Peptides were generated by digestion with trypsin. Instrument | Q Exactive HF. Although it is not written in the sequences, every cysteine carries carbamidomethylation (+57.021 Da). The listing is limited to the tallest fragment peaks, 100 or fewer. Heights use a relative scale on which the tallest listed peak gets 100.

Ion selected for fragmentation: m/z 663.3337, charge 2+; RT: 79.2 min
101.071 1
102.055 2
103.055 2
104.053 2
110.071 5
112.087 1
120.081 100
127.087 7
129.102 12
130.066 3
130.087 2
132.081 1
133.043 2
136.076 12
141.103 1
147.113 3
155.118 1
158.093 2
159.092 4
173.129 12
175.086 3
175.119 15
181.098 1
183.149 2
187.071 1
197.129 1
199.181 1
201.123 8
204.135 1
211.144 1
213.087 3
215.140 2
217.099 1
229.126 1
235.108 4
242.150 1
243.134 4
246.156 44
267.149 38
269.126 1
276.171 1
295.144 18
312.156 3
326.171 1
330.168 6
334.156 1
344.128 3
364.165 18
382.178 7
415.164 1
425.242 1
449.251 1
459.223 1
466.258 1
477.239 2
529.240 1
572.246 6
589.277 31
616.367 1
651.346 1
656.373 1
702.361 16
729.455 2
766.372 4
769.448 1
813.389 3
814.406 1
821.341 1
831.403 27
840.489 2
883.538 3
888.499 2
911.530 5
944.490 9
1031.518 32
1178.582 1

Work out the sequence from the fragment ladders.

Converting the precursor at m/z 663.3337 (2+) to neutral mass gives 1324.653 Da.

Series: y; read from: C-terminus; start: water plus a proton (19.018):
y1 175.119: +156.101 = R
y2 246.156: +71.037 = A
y? 589.277: +343.121 = a stretch that the mass alone does not identify
y? 702.361: +113.084 = L/I
y? 831.403: +129.042 = E
y? 944.490: +113.087 = L/I
y? 1031.518: +87.028 = S
y? 1178.582: +147.064 = F
From the last y ion to the intact peptide (MH+): 147.08 = F

From the N-terminus, the b series, with one proton (1.007) as its origin:
b2 295.144: +294.137 = tentatively F + F
b3 382.178: +87.034 = S

Partial sequence: FFSLEL[gap 343.121]AR. L is written for L/I.

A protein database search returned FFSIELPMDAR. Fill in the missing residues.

Gap 343.121 -> PMD (343.120)
The peptide's calculated mass is 1324.649 Da.

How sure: 0.99
Fragment ions: 175.119 (y1), 246.156 (y2), 589.277 (y5), 702.361 (y6), 831.403 (y7), 944.490 (y8), 1031.518 (y9), 1178.582 (y10), 295.144 (b2), 382.178 (b3), 158.093 (y1-NH3), 229.126 (y2-NH3), 572.246 (y5-NH3), 813.389 (y7-H2O), 364.165 (b3-H2O), 267.149 (a2), 173.129 (int SI-CO), 183.149 (int LP-CO), 187.071 (int DA), 201.123 (int SI), 211.144 (int LP), 215.140 (int IE-CO), 217.099 (int FS-H2O), 235.108 (int FS), 243.134 (int IE), 312.156 (int SIE-H2O), 330.168 (int SIE), 344.128 (int PMD), 415.164 (int PMDA), 102.055 (imm. E), 104.053 (imm. M), 112.087 (imm. R-NH3), 120.081 (imm. F)